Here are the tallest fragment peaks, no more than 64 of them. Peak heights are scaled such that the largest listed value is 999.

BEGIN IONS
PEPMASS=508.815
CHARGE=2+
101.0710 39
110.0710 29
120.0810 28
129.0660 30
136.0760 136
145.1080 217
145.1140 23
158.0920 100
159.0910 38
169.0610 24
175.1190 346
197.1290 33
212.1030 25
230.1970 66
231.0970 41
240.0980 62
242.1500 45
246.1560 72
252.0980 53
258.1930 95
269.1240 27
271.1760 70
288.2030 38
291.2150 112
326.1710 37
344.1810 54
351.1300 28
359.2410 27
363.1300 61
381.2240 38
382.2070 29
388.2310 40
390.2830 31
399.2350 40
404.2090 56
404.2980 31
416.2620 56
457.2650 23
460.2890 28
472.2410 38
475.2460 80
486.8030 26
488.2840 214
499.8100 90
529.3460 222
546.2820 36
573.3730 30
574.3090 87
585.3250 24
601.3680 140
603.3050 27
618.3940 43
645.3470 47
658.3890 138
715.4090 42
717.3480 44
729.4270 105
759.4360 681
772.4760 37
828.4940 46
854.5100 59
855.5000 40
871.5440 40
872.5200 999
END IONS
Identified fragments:
- y1, 175.12
- y2, 288.20
- y3, 416.26
- y4, 529.35
- y5, 658.39
- y6, 759.44
- b1, 258.19
- b2, 359.24
- b3, 488.28
- b4, 601.37
- b5, 729.43
- y1-17, 158.09
- y2-17, 271.18
- y3-17, 399.24
- a1, 230.20
- a3, 460.29
- a4, 573.37
- precursor-18(2+), 499.81
- int(TE), 231.10
- int(LQ), 242.15
- int(TEL-18), 326.17
- int(TEL), 344.18
- int(TELQ), 472.24
- immonium Q, 101.07
- tag ion, 145.11
Suggested sequence: (itraq4)-LTELQLR
Confidence in the match: 99%
Monoisotopic mass: 1015.6148 Da; Bonds covered: 6 of 6; Precursor neutral mass: 1015.615 Da; Order not fixed by the main ion series: none

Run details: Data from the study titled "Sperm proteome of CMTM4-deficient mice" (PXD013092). Sample source (organism): Mus musculus. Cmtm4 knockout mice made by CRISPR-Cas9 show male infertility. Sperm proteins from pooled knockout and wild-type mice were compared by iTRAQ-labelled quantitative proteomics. Sample details: material: sperm; itraq mix: Cmtm4 knockout and wild type. Cleaved with trypsin. Acquisition instrument: Q Exactive.